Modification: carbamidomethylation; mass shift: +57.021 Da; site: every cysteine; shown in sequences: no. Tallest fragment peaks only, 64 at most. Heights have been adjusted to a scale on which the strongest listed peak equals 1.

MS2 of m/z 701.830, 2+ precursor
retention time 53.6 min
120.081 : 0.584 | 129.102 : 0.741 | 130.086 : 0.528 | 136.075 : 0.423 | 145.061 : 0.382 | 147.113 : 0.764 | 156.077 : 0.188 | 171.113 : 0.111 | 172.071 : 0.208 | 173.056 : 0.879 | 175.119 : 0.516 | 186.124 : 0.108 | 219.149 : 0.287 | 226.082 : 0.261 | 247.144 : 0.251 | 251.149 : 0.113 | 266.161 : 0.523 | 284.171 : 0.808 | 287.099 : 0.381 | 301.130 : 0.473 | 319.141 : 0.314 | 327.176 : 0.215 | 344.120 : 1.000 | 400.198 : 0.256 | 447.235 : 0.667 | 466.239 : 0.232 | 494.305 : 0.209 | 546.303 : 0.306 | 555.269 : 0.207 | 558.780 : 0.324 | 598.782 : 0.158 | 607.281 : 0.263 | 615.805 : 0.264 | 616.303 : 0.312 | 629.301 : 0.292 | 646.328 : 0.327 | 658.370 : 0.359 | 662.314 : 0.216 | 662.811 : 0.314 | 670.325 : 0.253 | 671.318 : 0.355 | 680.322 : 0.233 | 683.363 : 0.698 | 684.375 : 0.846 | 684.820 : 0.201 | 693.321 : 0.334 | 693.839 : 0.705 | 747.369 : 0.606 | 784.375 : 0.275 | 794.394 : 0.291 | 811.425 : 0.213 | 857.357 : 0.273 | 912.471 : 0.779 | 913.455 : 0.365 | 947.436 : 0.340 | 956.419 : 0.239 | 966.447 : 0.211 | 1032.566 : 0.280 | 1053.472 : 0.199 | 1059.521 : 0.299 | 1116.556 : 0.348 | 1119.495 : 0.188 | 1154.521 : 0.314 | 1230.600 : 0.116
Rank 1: [Carbamyl]-ENGFTQHVYHK
Estimated confidence: fairly high, 90%
Competing matches: n/a
Modified residues: carbamylation on the N-terminus; Calculated mass: 1401.6426 Da; Intensity explained: 58%; Source protein: La-related protein 1 (LARP1, Q6PKG0); Species: Homo sapiens; Stretches of unproven order: none
Fragment assignments:
344.120,b3
173.056,b1
284.171,y2
912.471,y7
147.113,y1
129.102,y1-H2O
683.363,y5
447.235,y3
120.081,F immonium
130.086,y1-NH3
266.161,y2-H2O
301.130,internal YH
136.075,Y immonium
145.061,a1
287.099,b2
1116.556,y9
693.321,parent-NH3++
558.780,y9++
319.141,internal NGF
616.303,y10++ isotope
546.303,y4
794.394,y6-NH3
857.357,b7
615.805,y10++
400.198,internal HVY
956.419,b8
466.239,internal TQHV
811.425,y6
172.071,internal NG
1119.495,b9
1230.600,y10

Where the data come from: The biological source of the sample is Homo sapiens. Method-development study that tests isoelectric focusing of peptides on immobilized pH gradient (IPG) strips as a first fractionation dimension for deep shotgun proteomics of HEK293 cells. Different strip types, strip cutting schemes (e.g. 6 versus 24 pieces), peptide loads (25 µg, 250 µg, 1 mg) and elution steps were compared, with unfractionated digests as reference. Experimental condition: run type: fraction series; strain: HEK293; material: cells; dose: 250 µg peptide; fraction: 06. The protease used was trypsin. Precursor fragmentation: HCD.